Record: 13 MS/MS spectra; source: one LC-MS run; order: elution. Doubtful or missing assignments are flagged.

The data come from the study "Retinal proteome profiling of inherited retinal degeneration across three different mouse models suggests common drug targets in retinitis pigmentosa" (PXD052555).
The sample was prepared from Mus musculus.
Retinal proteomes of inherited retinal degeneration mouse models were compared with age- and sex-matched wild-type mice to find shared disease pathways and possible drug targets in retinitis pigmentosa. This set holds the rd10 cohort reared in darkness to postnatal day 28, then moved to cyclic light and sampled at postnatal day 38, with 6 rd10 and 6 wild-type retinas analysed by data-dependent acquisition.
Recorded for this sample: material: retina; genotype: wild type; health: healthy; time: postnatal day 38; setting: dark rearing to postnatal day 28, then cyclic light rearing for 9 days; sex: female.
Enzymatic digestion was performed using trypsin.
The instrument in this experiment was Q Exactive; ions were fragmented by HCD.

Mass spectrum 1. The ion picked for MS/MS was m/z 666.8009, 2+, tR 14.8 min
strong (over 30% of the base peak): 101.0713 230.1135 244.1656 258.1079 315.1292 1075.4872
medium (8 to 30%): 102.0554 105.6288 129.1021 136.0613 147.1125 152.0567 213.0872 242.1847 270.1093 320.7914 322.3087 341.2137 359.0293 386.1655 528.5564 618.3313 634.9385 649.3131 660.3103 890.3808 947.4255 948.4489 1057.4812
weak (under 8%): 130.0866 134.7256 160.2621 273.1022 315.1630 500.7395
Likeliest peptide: (cam)-AEGAGTEEEGTPK
Certainty: about even
Alternative assignments: AE(cam)GAGTEEEGTPK, less likely
These differ only in where the modification sits.
Matched peaks under the best match: 101.0713 -> a1; 102.0554 -> imm E; 129.1021 -> y1-H2O; 130.0866 -> y1-NH3; 147.1125 -> y1; 230.1135 -> a2; 244.1656 -> y2; 258.1079 -> b2; 315.1292 -> b3; 386.1655 -> b4; 947.4255 -> y9; 1057.4812 -> y11-H2O; 1075.4872 -> y11

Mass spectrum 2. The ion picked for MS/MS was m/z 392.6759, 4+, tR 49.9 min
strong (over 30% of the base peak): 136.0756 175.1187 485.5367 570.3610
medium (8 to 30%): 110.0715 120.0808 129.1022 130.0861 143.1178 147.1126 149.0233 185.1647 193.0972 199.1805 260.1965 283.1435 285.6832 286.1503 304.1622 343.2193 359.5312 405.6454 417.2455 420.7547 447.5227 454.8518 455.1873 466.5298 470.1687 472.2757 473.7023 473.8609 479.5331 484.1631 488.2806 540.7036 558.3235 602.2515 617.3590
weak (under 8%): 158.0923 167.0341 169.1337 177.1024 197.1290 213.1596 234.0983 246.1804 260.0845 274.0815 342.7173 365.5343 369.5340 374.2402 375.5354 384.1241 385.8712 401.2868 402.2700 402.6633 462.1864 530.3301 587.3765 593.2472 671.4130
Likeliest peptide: IGGHGAEYGAEALER + a calcium ion in place of two protons (+37.947 Da) (site open)
Certainty: highly likely
Matched peaks: 110.0715 -> imm H; 136.0756 -> imm Y; 143.1178 -> a2; 158.0923 -> y1-NH3; 175.1187 -> y1; 286.1503 -> y2-H2O; 304.1622 -> y2; 417.2455 -> y3; 447.5227 -> y12(3+); 466.5298 -> y13(3+); 473.7023 -> y8(2+); 485.5367 -> y14(3+); 488.2806 -> y4; 540.7036 -> b11(2+); 593.2472 -> y11-H2O(2+); 602.2515 -> y11(2+)

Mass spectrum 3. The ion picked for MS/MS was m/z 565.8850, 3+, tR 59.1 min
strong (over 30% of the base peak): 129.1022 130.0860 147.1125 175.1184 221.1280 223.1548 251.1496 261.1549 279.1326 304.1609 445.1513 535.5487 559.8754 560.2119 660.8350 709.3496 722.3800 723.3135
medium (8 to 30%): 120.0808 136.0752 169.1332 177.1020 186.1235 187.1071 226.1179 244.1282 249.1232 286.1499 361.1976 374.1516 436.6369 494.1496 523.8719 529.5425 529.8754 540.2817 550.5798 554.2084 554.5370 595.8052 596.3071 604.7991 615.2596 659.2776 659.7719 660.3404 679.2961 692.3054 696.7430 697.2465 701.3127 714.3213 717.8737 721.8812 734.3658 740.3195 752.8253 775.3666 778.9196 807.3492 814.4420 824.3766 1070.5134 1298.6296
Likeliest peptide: C(cam)C(cam)EEVRDYIEER and a calcium ion in place of two protons (+37.947 Da), position not fixed by the fragments
Certainty: highly likely
Protein's organism: Mus musculus
Matched peaks: 136.0752 -> imm Y; 175.1184 -> y1; 286.1499 -> y2-H2O; 304.1609 -> y2; 436.6369 -> b6(2+); 494.1496 -> b7(2+); 540.2817 -> y8(2+); 559.8754 -> precursor-H2O(3+); 560.2119 -> precursor-NH3(3+); 604.7991 -> y9(2+); 696.7430 -> b10(2+); 697.2465 -> b10(2+) isotope; 709.3496 -> y5; 807.3492 -> y6-NH3; 824.3766 -> y6

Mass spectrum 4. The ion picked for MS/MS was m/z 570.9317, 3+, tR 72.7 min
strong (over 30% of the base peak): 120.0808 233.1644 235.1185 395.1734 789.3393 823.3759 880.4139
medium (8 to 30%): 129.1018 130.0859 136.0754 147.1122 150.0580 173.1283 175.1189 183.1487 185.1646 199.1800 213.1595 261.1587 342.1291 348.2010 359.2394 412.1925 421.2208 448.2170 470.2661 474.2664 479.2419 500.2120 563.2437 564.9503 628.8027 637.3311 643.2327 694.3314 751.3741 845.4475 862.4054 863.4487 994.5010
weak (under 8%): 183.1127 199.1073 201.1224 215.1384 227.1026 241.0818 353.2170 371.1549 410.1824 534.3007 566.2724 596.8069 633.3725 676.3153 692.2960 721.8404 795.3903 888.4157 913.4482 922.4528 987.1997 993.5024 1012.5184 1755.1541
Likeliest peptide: PHLMSQEVPEDWDK
Certainty: almost certain
Modified residues: none
Error: +0.8 ppm
Protein's organism: Mus musculus
Residues the ladder does not order: P1-H2, P9-E10, W12-D13
Matched peaks: 129.1018 -> y1-H2O; 130.0859 -> y1-NH3; 147.1122 -> y1; 235.1185 -> b2; 342.1291 -> internal PED; 348.2010 -> b3; 395.1734 -> y6(2+); 412.1925 -> b7(2+); 448.2170 -> y3; 479.2419 -> b4; 563.2437 -> y4; 566.2724 -> b5; 643.2327 -> internal PEDWD; 676.3153 -> b6-H2O; 694.3314 -> b6; 789.3393 -> y6; 823.3759 -> b7; 888.4157 -> y7; 922.4528 -> b8

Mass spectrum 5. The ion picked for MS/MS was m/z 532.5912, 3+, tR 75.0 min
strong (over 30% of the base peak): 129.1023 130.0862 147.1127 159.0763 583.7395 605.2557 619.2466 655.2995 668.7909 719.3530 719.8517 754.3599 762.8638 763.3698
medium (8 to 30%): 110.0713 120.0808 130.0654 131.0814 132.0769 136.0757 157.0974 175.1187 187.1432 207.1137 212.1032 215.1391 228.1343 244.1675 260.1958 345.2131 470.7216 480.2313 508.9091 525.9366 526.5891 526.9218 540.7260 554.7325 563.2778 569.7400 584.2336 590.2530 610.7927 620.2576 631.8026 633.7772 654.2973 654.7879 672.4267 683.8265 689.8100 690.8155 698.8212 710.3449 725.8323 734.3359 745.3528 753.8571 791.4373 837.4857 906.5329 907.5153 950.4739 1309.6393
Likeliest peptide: ASAELALGENNEVLK + a calcium ion in place of two protons (+37.947 Da) (site open)
Certainty: about even
Matched peaks: 129.1023 -> y1-H2O; 130.0862 -> y1-NH3; 131.0814 -> a2; 147.1127 -> y1; 159.0763 -> b2; 212.1032 -> b3-H2O; 260.1958 -> y2; 508.9091 -> y14(3+); 526.5891 -> precursor-H2O(3+); 526.9218 -> precursor-NH3(3+); 683.8265 -> y12(2+); 710.3449 -> y13-H2O(2+); 719.3530 -> y13(2+); 719.8517 -> y13(2+) isotope; 753.8571 -> y14-H2O(2+); 754.3599 -> y14-NH3(2+); 762.8638 -> y14(2+); 763.3698 -> y14(2+) isotope

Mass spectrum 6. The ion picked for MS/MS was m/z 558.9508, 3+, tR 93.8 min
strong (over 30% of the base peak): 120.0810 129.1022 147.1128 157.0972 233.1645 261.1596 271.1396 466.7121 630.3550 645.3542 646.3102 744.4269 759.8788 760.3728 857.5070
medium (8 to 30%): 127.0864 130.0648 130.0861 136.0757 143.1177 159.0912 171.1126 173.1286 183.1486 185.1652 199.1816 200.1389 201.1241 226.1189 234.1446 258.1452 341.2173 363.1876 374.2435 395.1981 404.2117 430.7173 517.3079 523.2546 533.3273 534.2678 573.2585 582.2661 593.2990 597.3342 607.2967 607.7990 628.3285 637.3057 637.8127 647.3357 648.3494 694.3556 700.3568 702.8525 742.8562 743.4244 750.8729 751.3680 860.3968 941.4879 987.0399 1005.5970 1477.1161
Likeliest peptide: GVNLPGAAVDLPAVSEK plus a calcium ion in place of two protons (+37.947 Da), site not determined
Certainty: about even
Matched peaks: 129.1022 -> a2; 130.0861 -> y1-NH3; 147.1128 -> y1; 157.0972 -> b2; 226.1189 -> internal PGA; 258.1452 -> y2-H2O; 271.1396 -> b3; 363.1876 -> y3; 637.3057 -> y13-H2O(2+); 646.3102 -> y13(2+); 702.8525 -> y14(2+); 743.4244 -> y7; 750.8729 -> y15-H2O(2+); 751.3680 -> y15-NH3(2+); 759.8788 -> y15(2+)

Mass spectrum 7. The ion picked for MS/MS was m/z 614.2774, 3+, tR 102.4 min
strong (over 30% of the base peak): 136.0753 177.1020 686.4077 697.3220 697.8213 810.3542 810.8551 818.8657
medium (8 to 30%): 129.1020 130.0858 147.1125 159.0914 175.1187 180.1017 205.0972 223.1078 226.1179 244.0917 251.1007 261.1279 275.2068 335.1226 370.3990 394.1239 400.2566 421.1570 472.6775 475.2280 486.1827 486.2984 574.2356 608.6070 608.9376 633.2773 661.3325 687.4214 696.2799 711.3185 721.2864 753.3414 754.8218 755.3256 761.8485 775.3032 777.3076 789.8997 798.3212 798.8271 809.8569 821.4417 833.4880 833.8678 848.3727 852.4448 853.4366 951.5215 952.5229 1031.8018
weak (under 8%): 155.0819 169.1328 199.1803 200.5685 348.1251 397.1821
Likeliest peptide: GFNEGLWEIENNPGVK + a calcium ion in place of two protons (+37.947 Da) (site open)
Certainty: about even
Matched peaks: 129.1020 -> y1-H2O; 130.0858 -> y1-NH3; 147.1125 -> y1; 159.0914 -> imm W; 177.1020 -> a2; 205.0972 -> b2; 400.2566 -> y4; 608.6070 -> precursor-NH3(3+); 608.9376 -> precursor-NH3(3+) isotope; 697.3220 -> y12(2+); 697.8213 -> y12(2+) isotope; 753.3414 -> y13-NH3(2+); 761.8485 -> y13(2+); 809.8569 -> y14-H2O(2+); 810.3542 -> y14-NH3(2+); 810.8551 -> y14-NH3(2+) isotope; 818.8657 -> y14(2+); 852.4448 -> y8-H2O; 853.4366 -> y8-NH3

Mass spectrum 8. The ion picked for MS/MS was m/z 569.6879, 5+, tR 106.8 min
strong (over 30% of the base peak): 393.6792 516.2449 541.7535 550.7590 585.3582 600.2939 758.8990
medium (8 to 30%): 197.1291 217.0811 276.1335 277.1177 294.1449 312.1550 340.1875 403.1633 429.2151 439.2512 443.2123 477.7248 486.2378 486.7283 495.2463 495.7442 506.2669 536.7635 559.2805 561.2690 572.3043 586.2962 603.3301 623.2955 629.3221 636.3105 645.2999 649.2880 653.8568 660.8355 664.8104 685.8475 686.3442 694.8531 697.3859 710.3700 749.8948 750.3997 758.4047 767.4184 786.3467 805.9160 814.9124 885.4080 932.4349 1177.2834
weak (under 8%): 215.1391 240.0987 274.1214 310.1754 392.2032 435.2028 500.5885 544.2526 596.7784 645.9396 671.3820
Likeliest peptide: RDYVDHVSQVEPVDGVVLVDPELVK with a calcium ion in place of two protons (+37.947 Da); the site is not settled
Certainty: highly likely
Protein's organism: Mus musculus
Matched peaks: 197.1291 -> internal PV; 312.1550 -> y5(2+); 393.6792 -> b6(2+); 435.2028 -> b3; 443.2123 -> b7(2+); 477.7248 -> b8-H2O(2+); 486.7283 -> b8(2+); 516.2449 -> b4-H2O; 541.7535 -> b9-H2O(2+); 550.7590 -> b9(2+); 600.2939 -> b10(2+); 603.3301 -> y11(2+); 623.2955 -> y5; 649.2880 -> b5; 660.8355 -> y12(2+); 664.8104 -> b11(2+); 710.3700 -> y13(2+); 749.8948 -> y14-H2O(2+); 750.3997 -> y14-H2O(2+) isotope; 758.8990 -> y14(2+); 786.3467 -> b6; 814.9124 -> y15-NH3(2+); 885.4080 -> b7

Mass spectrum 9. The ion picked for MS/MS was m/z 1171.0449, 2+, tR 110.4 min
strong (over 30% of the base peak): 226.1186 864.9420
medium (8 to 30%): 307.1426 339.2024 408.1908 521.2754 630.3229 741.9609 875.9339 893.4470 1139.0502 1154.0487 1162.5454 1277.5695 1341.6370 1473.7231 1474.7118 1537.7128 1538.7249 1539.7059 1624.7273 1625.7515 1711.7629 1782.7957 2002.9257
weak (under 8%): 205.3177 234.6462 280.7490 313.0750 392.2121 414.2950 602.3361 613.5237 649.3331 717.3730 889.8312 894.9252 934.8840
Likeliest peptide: PQISGFSSPVM(ox)EGDLMQLTC(cam)K
Certainty: more likely than not
Alternative assignments: PQISGFSSP(ox)VMEGDLMQLTC(cam)K, less likely
These differ only in where the modification sits.
Protein's organism: Mus musculus
Matched peaks under the best match: 226.1186 -> b2; 307.1426 -> y2; 339.2024 -> b3; 408.1908 -> y3; 521.2754 -> y4; 630.3229 -> b6; 649.3331 -> y5; 893.4470 -> y7; 1139.0502 -> precursor-CH4SO(2+); 1162.5454 -> precursor-NH3(2+); 1537.7128 -> y13; 1538.7249 -> y13 isotope; 1624.7273 -> y14; 1711.7629 -> y15

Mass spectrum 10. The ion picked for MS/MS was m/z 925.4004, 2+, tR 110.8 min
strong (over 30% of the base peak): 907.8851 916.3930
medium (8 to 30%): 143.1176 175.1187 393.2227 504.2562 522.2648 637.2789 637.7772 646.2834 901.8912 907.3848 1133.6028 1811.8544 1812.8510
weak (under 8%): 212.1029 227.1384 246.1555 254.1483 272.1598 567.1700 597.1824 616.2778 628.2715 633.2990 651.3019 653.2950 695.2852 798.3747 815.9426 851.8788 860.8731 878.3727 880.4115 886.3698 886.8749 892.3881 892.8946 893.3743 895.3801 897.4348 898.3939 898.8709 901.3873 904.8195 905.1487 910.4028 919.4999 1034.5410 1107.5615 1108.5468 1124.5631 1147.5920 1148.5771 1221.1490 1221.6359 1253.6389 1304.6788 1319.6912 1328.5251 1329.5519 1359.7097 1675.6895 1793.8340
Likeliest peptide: ESVQDENLVFEEFAR and a calcium ion in place of two protons (+37.947 Da), position not fixed by the fragments
Certainty: highly likely
Protein's organism: Mus musculus
Matched peaks: 175.1187 -> y1; 246.1555 -> y2; 393.2227 -> y3; 504.2562 -> y4-H2O; 522.2648 -> y4; 597.1824 -> b5; 633.2990 -> y5-H2O; 651.3019 -> y5; 798.3747 -> y6; 880.4115 -> y7-NH3; 897.4348 -> y7; 916.3930 -> precursor-H2O(2+); 1107.5615 -> y9-NH3; 1124.5631 -> y9; 1328.5251 -> b11; 1675.6895 -> b14

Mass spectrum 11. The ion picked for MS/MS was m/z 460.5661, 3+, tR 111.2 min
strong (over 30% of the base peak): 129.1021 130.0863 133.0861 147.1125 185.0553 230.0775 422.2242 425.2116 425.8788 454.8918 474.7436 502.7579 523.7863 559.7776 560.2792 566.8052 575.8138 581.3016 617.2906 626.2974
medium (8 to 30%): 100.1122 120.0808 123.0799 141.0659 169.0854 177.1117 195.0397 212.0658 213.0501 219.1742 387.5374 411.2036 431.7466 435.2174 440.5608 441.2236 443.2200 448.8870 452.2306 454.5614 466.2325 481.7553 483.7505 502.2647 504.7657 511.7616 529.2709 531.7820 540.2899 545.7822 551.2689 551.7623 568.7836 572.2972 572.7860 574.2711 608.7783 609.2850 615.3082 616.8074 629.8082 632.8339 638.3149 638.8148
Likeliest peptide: DNALLAQLIQDK, carrying a calcium ion in place of two protons (+37.947 Da) at an undetermined site
Certainty: less likely
Matched peaks: 129.1021 -> y1-H2O; 130.0863 -> y1-NH3; 147.1125 -> y1; 212.0658 -> b2-H2O; 213.0501 -> b2-NH3; 230.0775 -> b2; 422.2242 -> y11(3+); 454.5614 -> precursor-H2O(3+); 454.8918 -> precursor-NH3(3+); 474.7436 -> y8-H2O(2+); 483.7505 -> y8(2+); 531.7820 -> y9-NH3(2+); 540.2899 -> y9(2+); 566.8052 -> y10-H2O(2+); 575.8138 -> y10(2+); 581.3016 -> b6-NH3; 632.8339 -> y11(2+)

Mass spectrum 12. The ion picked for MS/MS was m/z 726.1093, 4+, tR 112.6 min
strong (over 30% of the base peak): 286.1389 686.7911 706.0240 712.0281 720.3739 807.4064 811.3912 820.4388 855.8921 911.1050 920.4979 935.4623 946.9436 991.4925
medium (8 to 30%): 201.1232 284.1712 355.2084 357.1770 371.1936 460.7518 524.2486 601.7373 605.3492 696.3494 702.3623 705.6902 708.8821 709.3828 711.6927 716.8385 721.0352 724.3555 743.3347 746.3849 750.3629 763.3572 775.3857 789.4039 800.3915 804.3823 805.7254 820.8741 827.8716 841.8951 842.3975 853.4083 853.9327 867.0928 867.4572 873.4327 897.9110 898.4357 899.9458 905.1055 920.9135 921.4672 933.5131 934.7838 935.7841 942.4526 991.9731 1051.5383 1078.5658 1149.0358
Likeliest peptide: VADALANAAGHLDDLPGALSALSDLHAHK plus a calcium ion in place of two protons (+37.947 Da), site not determined
Certainty: highly likely
Matched peaks: 201.1232 -> internal LS; 284.1712 -> y2; 286.1389 -> b3; 355.2084 -> y3; 357.1770 -> b4; 371.1936 -> internal ADAL; 460.7518 -> y8(2+); 605.3492 -> y5; 686.7911 -> b14(2+); 702.3623 -> y6-H2O; 708.8821 -> y14(2+); 709.3828 -> y14(2+) isotope; 720.3739 -> y6; 743.3347 -> b15(2+); 789.4039 -> y7-H2O; 807.4064 -> y7; 811.3912 -> y24(3+); 855.8921 -> b18(2+); 873.4327 -> b27(3+); 911.1050 -> y27(3+); 920.4979 -> y8; 934.7838 -> y28(3+); 946.9436 -> b20-H2O(2+); 991.4925 -> b11; 1078.5658 -> y10; 1149.0358 -> b24(2+)

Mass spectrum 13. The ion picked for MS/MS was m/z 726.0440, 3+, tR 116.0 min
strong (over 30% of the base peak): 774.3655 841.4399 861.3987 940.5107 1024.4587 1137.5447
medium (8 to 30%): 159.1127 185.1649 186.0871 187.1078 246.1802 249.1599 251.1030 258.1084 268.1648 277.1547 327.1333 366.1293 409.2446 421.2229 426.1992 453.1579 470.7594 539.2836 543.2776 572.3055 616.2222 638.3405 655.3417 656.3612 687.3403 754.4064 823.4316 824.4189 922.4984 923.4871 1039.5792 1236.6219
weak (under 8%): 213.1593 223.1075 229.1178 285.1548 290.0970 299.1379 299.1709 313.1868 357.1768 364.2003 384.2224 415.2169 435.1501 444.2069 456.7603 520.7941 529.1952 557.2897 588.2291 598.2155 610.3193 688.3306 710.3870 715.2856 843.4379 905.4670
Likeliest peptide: VSVEQIANVVLYSSDYYVK
Certainty: almost certain
Modified residues: none
Error: +0.1 ppm
Protein's organism: Mus musculus
Residues the ladder does not order: V1-S2, V3-E4, A7-N8, V18-K19
Matched peaks: 159.1127 -> a2; 185.1649 -> internal VL-CO; 186.0871 -> internal AN; 187.1078 -> b2; 213.1593 -> internal VL; 223.1075 -> internal YS-CO; 229.1178 -> internal VE; 246.1802 -> y2; 249.1599 -> internal LY-CO; 251.1030 -> internal YS; 258.1084 -> internal EQ; 268.1648 -> b3-H2O; 277.1547 -> internal LY; 285.1548 -> internal ANV; 290.0970 -> internal SSD; 299.1379 -> internal YY-CO; 299.1709 -> internal IAN; 313.1868 -> internal QIA; 327.1333 -> internal YY; 357.1768 -> internal VEQ; 366.1293 -> internal SDY; 384.2224 -> internal ANVV; 409.2446 -> y3; 415.2169 -> b4; 426.1992 -> internal YYV; 444.2069 -> internal SVEQ; 453.1579 -> internal YSSD; 529.1952 -> internal SDYY; 543.2776 -> b5; 572.3055 -> y4; 656.3612 -> b6; 687.3403 -> y5; 774.3655 -> y6; 823.4316 -> b8-H2O; 824.4189 -> b8-NH3; 841.4399 -> b8; 861.3987 -> y7; 922.4984 -> b9-H2O; 923.4871 -> b9-NH3; 940.5107 -> b9; 1024.4587 -> y8; 1039.5792 -> b10; 1137.5447 -> y9; 1236.6219 -> y10